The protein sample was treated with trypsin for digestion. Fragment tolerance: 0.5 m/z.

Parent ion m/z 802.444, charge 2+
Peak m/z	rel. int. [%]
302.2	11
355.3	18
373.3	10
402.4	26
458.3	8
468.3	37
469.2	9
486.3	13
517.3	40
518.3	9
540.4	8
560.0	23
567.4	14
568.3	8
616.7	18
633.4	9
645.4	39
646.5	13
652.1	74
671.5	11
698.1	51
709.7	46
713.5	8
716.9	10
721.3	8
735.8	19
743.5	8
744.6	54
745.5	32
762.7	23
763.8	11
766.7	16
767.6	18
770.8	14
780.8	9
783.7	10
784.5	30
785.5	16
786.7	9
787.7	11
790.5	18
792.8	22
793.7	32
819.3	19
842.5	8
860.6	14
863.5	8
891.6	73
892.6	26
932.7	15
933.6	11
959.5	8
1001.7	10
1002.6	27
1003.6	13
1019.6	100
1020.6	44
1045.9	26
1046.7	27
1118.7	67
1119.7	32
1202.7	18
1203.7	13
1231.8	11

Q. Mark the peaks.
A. y3 +QVR at 402.4; y4 +D at 517.3; y5 +K at 645.4; y6 +V at 744.6; y7 +F at 891.6; y8 +Q at 1019.6; y9 +V at 1118.7; y9++ at 560.0; y10 +L at 1231.8; y10++ at 616.7; y11++ +A at 652.1; y12++ +D at 709.7; b3 +SVD at 302.2; b4 +A at 373.3; b5 +L at 486.3; b7 +VQ at 713.5; b8 +F at 860.6; b9 +V at 959.5; b11 +KD at 1202.7; y8-NH3 at 1002.6; b4-H2O at 355.3; b5-H2O at 468.3; b6-H2O at 567.4; b8-H2O at 842.5; a5 at 458.3; prec-H2O++ at 793.7; b5-H2O isotope at 469.2; y4 isotope at 518.3; y5 isotope at 646.5; y6 isotope at 745.5; y7 isotope at 892.6; y8-NH3 isotope at 1003.6; y8 isotope at 1020.6; y9 isotope at 1119.7; b11 isotope at 1203.7

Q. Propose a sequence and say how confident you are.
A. SVDALVQFVKDQVR
Match confidence: almost certain

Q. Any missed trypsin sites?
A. 1, namely after K10.

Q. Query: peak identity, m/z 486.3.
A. m/z 486.3 represents b5, namely the first 5 residues (SVDAL), charge 1+.

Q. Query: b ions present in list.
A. b3, b4, b5, b7, b8, b9 and b11.

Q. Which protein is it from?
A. Thioredoxin domain-containing protein (A0A8W8KVI2), residues 128 to 141; the same sequence is also encoded elsewhere (other genes: 1).